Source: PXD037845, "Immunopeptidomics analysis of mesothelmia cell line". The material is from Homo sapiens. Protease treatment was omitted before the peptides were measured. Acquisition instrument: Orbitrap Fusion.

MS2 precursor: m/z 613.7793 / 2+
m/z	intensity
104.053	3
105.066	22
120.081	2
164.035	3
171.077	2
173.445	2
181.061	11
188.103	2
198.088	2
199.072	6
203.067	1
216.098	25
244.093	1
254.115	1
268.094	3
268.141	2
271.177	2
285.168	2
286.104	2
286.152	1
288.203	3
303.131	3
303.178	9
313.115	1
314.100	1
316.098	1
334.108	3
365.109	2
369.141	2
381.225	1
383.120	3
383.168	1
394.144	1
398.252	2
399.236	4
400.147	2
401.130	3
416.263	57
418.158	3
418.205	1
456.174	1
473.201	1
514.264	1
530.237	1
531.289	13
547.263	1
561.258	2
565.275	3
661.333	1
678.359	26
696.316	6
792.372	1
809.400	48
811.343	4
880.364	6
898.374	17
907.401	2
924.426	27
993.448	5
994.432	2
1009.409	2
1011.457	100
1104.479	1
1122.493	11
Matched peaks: M immonium = 104.053 | F immonium = 120.081 | a2+ = 188.103 | b2-H2O+ = 198.088 | b2-NH3+ = 199.072 | internal SD = 203.067 | b2+ = 216.098 | internal DQ = 244.093 | y2-NH3+ = 271.177 | internal QR = 285.168 | b3-NH3+ = 286.104 | y2+ = 288.203 | b3+ = 303.131 | internal SDM-H2O = 316.098 | internal SDM = 334.108 | internal DMF = 394.144 | y3-H2O+ = 398.252 | y3-NH3+ = 399.236 | b4-H2O+ = 400.147 | b4-NH3+ = 401.130 | y3+ = 416.263 | b4+ = 418.158 | y4-NH3+ = 514.264 | y4+ = 531.289 | internal FDQR = 547.263 | y9-H2O++ = 561.258 | y5-NH3+ = 661.333 | y5+ = 678.359 | y6-NH3+ = 792.372 | y6+ = 809.400 | y7-NH3+ = 907.401 | y7+ = 924.426 | y8-H2O+ = 993.448 | y8-NH3+ = 994.432 | y8+ = 1011.457 | y9-NH3+ = 1122.493
Possible peptides:
1. SQSDMFDQRL (0.99)
Mods: none | Chemical formula: C50H79N15O19S | Share of listed intensity explained: 77% | Bonds covered: 7 of 9 | Organism: Homo sapiens | Precursor neutral mass: 1225.544 Da